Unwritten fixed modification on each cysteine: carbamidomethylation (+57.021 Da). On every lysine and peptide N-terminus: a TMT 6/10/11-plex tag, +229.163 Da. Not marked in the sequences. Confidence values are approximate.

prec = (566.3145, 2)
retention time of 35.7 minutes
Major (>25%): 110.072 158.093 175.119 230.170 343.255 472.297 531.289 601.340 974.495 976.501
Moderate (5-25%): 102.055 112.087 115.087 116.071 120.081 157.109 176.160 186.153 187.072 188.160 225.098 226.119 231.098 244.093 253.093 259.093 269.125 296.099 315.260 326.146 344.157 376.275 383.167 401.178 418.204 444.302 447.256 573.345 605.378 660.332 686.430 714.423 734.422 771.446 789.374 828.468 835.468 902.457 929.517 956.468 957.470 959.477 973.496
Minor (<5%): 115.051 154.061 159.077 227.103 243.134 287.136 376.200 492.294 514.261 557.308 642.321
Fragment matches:
* 175.119 = y1+ +R
* 418.204 = y4+ +GGE
* 531.289 = y5+ +L
* 660.332 = y6+ +E
* 789.374 = y7+ +E
* 343.255 = b1+ +L
* 472.297 = b2+ +E
* 601.340 = b3+ +E
* 714.423 = b4+ +L
* 771.446 = b5+ +G
* 828.468 = b6+ +G
* 157.109 = y1-H2O+
* 158.093 = y1-NH3+
* 287.136 = y2-NH3+
* 344.157 = y3-NH3+
* 401.178 = y4-NH3+
* 514.261 = y5-NH3+
* 642.321 = y6-H2O+
* 315.260 = a1+
* 444.302 = a2+
* 573.345 = a3+
* 686.430 = a4+
* 557.308 = parent-H2O++
* 115.051 = internal-GG
* 159.077 = internal-GE-CO
* 187.072 = internal-GE
* 231.098 = internal-EE-CO
* 243.134 = internal-EL
* 244.093 = internal-GGE
* 259.093 = internal-EE
* 102.055 = imm(E)
* 112.087 = imm(R-NH3)
* 230.170 = intact tag
Candidate sequences:
* LEELGGER, 98%
Modifications: only the fixed ones
Formula: C45[13C]4H83N12[15N]O17
Calculated mass: 1130.6134 Da
Precursor error: +0.9 ppm
Neutral mass: 1130.614 Da
Order taken from the database: none

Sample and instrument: Taxon: Mus musculus. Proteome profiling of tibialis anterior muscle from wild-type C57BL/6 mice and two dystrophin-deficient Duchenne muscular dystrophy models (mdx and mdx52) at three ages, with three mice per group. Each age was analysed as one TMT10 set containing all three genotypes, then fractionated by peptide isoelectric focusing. Sample details: strain: C57BL/6 background; material: tibialis anterior muscle; health: mixed: healthy and Duchenne muscular dystrophy models; time: 16 weeks of age; multiplexed genotypes: wild type, mdx, mdx52 (3 mice each); fraction: IEF fraction 31. enzyme=trypsin. Instrument = Q Exactive; fragmentation = HCD.